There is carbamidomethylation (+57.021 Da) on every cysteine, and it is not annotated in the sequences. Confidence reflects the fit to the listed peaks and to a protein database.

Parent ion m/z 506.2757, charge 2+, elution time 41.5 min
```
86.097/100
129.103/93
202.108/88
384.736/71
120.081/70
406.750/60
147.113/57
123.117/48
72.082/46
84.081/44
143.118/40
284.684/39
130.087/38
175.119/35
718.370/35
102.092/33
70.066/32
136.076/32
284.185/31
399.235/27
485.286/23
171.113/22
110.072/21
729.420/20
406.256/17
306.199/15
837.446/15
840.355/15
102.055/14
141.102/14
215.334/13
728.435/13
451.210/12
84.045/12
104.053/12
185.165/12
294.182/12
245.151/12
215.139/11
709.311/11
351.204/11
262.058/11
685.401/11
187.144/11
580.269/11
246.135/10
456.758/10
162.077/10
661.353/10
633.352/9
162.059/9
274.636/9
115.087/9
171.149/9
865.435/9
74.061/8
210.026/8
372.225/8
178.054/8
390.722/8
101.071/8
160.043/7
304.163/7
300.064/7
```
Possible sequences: {"RMYPLGFK": "99%"}
PTMs: none
Elemental formula: C48H74N12O10S
Explained intensity: 39%
Backbone bonds with an ion: 5 of 7
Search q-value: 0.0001
Source protein: Alkaline phosphatase (Esi_0016_0048, D7FLI4)
Protein's organism: Ectocarpus siliculosus
Order not fixed by the main ion series: R1-Y3
Matched peaks:
```
86.097/100 [immonium L/I]
129.103/93 [y1-H2O]
202.108/88 [unknown]
384.736/71 [unknown]
120.081/70 [immonium F]
406.750/60 [unknown]
147.113/57 [y1]
123.117/48 [unknown]
72.082/46 [unknown]
84.081/44 [immonium K-NH3]
143.118/40 [unknown]
284.684/39 [unknown]
130.087/38 [y1-NH3]
175.119/35 [unknown]
718.370/35 [b6]
102.092/33 [unknown]
70.066/32 [immonium P]
136.076/32 [immonium Y]
284.185/31 [unknown]
399.235/27 [unknown]
485.286/23 [unknown]
171.113/22 [unknown]
110.072/21 [unknown]
729.420/20 [unknown]
406.256/17 [unknown]
306.199/15 [unknown]
837.446/15 [a7]
840.355/15 [unknown]
102.055/14 [unknown]
141.102/14 [unknown]
215.334/13 [unknown]
728.435/13 [unknown]
451.210/12 [b3]
84.045/12 [unknown]
104.053/12 [immonium M]
185.165/12 [unknown]
294.182/12 [y2]
245.151/12 [unknown]
215.139/11 [unknown]
709.311/11 [unknown]
351.204/11 [y3]
262.058/11 [unknown]
685.401/11 [unknown]
187.144/11 [unknown]
580.269/11 [unknown]
246.135/10 [unknown]
456.758/10 [unknown]
162.077/10 [unknown]
661.353/10 [b5]
633.352/9 [a5]
162.059/9 [unknown]
274.636/9 [b4++]
115.087/9 [unknown]
171.149/9 [unknown]
865.435/9 [b7]
74.061/8 [unknown]
210.026/8 [unknown]
372.225/8 [unknown]
178.054/8 [unknown]
390.722/8 [unknown]
101.071/8 [unknown]
160.043/7 [unknown]
304.163/7 [unknown]
300.064/7 [unknown]
```

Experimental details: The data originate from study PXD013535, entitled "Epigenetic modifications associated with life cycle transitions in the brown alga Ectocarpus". The sample derives from Ectocarpus siliculosus. The sample was digested using trypsin. MS instrument: Q Exactive HF-X | fragmentation: HCD.